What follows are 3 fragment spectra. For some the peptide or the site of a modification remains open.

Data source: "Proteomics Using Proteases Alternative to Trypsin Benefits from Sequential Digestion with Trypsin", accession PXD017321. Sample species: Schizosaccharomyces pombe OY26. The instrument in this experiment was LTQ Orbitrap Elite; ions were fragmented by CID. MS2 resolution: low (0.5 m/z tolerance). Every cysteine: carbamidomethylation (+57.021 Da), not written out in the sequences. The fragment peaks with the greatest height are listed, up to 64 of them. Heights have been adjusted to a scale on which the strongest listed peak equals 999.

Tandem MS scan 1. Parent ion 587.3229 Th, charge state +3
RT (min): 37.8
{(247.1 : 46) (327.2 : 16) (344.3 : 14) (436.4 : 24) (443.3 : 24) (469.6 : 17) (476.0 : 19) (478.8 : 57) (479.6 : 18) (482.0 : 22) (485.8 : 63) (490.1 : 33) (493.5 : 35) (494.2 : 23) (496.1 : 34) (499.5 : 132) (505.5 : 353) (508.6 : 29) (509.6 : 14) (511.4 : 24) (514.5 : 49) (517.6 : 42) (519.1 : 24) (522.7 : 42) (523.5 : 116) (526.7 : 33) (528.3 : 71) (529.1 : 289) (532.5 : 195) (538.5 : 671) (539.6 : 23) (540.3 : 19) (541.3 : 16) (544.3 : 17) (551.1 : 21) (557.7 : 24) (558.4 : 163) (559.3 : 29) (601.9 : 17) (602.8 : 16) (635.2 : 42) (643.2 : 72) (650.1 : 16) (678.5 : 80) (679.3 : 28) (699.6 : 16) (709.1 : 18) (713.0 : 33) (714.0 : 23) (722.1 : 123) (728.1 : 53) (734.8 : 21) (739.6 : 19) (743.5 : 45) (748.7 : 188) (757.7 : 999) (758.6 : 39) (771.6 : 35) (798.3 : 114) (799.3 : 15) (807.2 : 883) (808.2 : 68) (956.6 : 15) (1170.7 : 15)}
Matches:
  GSAKVDGKKVKADASAVE: 0.99
Mods: none | Species: Schizosaccharomyces pombe | Neutral mass: 1758.947 Da | Order not fixed by the main ion series: G1-V5, G7-K8, K9-V10, K11-D13
Peak annotations:
247.1,y2
443.3,b5
485.8,b10++
499.5,b16-H2O+++
505.5,b16+++
532.5,b17-H2O+++
538.5,b17+++
558.4,b6
559.3,b6 isotope
643.2,b13++
678.5,b14++
722.1,b15++
743.5,b8
748.7,b16-H2O++
757.7,b16++
798.3,b17-H2O++
807.2,b17++

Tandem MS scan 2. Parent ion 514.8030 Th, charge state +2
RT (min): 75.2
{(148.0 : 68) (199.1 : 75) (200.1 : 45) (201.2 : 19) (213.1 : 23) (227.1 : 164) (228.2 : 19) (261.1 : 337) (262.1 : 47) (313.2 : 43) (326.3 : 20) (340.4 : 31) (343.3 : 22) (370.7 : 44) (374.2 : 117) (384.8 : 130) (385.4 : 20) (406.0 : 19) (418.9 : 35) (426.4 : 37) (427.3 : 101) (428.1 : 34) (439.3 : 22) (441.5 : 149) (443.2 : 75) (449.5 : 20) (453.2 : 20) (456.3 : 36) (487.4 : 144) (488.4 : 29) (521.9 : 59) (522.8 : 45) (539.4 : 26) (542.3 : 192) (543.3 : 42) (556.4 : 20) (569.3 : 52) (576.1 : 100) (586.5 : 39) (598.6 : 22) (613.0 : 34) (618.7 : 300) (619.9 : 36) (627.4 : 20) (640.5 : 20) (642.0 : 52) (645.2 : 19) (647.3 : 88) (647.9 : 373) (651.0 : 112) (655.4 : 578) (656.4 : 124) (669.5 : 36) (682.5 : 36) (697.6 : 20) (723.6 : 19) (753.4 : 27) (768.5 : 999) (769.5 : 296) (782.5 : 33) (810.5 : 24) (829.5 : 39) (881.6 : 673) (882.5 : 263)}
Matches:
  AKGGEVILLE: 0.99
Mods: none | Species: Schizosaccharomyces pombe | Neutral mass: 1027.591 Da | Order not fixed by the main ion series: A1-K2, G3-E5
Peak annotations:
148.0,y1
261.1,y2
374.2,y3
384.8,b8++
441.5,b9++
443.2,b5
487.4,y4
488.4,y4 isotope
542.3,b6
543.3,b6 isotope
586.5,y5
655.4,b7
656.4,b7 isotope
768.5,b8
769.5,b8 isotope
829.5,y8
881.6,b9
882.5,b9 isotope

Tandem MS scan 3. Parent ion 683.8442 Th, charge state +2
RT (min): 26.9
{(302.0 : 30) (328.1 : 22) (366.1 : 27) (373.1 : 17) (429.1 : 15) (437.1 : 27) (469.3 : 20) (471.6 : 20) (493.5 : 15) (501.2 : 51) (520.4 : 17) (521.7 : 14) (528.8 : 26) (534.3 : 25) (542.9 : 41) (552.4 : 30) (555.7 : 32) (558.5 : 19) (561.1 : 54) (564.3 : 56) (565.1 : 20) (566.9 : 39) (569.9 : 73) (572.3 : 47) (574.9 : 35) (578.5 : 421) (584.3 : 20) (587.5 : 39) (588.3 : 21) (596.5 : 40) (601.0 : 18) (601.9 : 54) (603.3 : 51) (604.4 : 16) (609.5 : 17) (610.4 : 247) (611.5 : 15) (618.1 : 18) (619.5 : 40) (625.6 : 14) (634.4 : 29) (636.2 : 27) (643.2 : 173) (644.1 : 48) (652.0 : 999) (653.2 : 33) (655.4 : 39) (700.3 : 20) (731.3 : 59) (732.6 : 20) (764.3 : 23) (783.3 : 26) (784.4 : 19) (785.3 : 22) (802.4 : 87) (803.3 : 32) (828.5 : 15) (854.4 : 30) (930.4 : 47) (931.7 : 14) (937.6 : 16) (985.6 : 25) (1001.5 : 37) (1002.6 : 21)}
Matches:
  SMM[Oxidation]AKAKKNNVE: 0.55
  SM[Oxidation]MAKAKKNNVE: 0.40
Species: Schizosaccharomyces pombe | Neutral mass: 1365.674 Da
Peak annotations for the leading candidate:
366.1,b3
437.1,b4
501.2,y9++
603.3,y5
604.4,y5 isotope
610.4,b11++
636.2,b6
731.3,y6
764.3,b7
785.3,y7-NH3
802.4,y7
803.3,y7 isotope
930.4,y8
1001.5,y9
1002.6,y9 isotope